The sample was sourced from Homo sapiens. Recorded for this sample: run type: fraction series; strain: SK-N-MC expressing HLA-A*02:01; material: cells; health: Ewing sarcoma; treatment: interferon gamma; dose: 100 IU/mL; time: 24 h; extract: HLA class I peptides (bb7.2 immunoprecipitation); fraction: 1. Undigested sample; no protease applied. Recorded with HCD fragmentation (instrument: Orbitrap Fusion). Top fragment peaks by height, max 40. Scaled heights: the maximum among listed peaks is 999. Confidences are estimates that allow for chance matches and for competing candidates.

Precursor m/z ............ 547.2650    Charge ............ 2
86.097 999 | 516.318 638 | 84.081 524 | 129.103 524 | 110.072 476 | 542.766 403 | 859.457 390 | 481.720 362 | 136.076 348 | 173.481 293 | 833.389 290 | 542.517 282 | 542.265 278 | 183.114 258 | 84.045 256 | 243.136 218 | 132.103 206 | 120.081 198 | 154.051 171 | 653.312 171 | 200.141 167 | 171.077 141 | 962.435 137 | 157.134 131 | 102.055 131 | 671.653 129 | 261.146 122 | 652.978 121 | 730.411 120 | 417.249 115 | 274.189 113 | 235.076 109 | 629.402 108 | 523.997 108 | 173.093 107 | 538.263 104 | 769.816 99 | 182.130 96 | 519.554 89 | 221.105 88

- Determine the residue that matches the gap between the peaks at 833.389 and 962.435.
  Delta = 129.046; match: glutamate (E) (residue mass 129.043).

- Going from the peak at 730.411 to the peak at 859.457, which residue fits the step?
  Difference 129.046, in line with glutamate (E) (residue mass 129.043).

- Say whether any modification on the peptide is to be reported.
  Yes, list oxidation on M2.

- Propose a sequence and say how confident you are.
  1. SM[Oxidation]EERIAEL (prob. 95%)

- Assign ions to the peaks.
  84.045 = immonium E-H2O | 86.097 = immonium L/I | 102.055 = immonium E | 132.103 = y1 | 171.077 = b2-CH4SO | 235.076 = b2 | 243.136 = y2-H2O | 261.146 = y2 | 481.720 = b8++ | 538.263 = parent-H2O++ | 730.411 = y6 | 833.389 = b7 | 859.457 = y7 | 962.435 = b8

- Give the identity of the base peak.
  That's immonium L/I at m/z 86.097, in other words the immonium ion of leucine or isoleucine.